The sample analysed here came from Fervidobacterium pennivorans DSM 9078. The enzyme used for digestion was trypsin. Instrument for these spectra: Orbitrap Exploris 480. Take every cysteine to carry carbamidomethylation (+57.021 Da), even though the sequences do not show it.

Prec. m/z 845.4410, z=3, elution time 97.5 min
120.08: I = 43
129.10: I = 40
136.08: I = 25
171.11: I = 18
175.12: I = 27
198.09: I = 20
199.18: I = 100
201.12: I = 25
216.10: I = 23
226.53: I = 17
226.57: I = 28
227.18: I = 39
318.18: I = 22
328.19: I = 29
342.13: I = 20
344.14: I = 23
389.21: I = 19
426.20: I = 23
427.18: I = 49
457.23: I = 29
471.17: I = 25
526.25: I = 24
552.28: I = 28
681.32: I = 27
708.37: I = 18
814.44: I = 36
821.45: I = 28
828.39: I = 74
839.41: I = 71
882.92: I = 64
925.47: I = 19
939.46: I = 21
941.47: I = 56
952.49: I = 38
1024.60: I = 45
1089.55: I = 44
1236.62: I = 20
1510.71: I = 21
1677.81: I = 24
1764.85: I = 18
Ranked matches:
1. LIDDIVKNLPEDEVIFEYANGK, 0.90
Calculated monoisotopic mass: 2533.2952 Da | Explained intensity: 50% | Bond coverage: 9 of 21 | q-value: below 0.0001 | Organism: Fervidobacterium pennivorans | Observed mass: 2533.301 Da | Residues whose order the peaks leave open: I5-L9, P10-V14, N20-K22
What each peak is: 318.18 [y3+], 389.21 [y4+], 552.28 [y5+], 681.32 [y6+], 828.39 [y7+], 941.47 [y8+], 1510.71 [y13+], 227.18 [b2+], 457.23 [b4+], 1024.60 [b9+], 129.10 [y1-H2O+], 199.18 [a2+], 328.19 [int(DIV)], 342.13 [int(PED)], 344.14 [int(IDD)], 471.17 [int(PEDE)], 120.08 [immonium F], 136.08 [immonium Y]